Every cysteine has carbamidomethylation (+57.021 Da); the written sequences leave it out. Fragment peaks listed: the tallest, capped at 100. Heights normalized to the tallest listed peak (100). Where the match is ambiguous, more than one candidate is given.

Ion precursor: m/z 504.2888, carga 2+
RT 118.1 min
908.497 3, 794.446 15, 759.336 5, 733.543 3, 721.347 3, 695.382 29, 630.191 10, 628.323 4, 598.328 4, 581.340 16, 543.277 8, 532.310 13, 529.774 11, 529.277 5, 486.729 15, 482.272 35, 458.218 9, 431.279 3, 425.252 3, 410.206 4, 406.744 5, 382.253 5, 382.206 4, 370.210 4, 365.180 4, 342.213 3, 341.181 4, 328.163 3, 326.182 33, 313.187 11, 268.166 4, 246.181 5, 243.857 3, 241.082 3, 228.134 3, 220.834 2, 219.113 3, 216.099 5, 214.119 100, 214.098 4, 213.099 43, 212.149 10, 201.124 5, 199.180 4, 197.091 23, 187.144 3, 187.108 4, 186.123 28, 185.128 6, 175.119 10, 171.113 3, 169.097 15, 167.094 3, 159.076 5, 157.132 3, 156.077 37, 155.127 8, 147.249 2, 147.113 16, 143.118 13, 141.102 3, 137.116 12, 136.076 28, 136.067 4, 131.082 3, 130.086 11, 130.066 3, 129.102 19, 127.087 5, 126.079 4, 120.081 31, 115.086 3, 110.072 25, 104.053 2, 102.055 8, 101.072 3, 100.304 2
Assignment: VNVNVGVLGH
Certainty: high
Other candidates: none found
Mods: none | Theoretical neutral mass: 1006.5560 Da | Cleavages seen: 9 of 9 | Precursor neutral mass: 1006.563 Da
Identified fragments: b2 at 214.119; y2 at 213.099; y1 at 156.077; y5 at 482.272; y3 at 326.182; y7 at 695.382; a2 at 186.123; H immonium at 110.072; b2-NH3 at 197.091; y6 at 581.340; y8 at 794.446; internal LG-CO at 143.118; b3 at 313.187; b4-NH3 at 410.206; internal VNVG at 370.210; y4 at 425.252; y9 at 908.497; internal NVN at 328.163; internal LG at 171.113

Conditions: Organism(s): Homo sapiens. The sample: material: formalin-fixed paraffin-embedded tumor tissue; clinical group: diffuse large B-cell lymphoma; mixed: patient tumor and super-SILAC cell line standard; extract: tryptic peptides, strong anion exchange fractionation. Frag. method: HCD.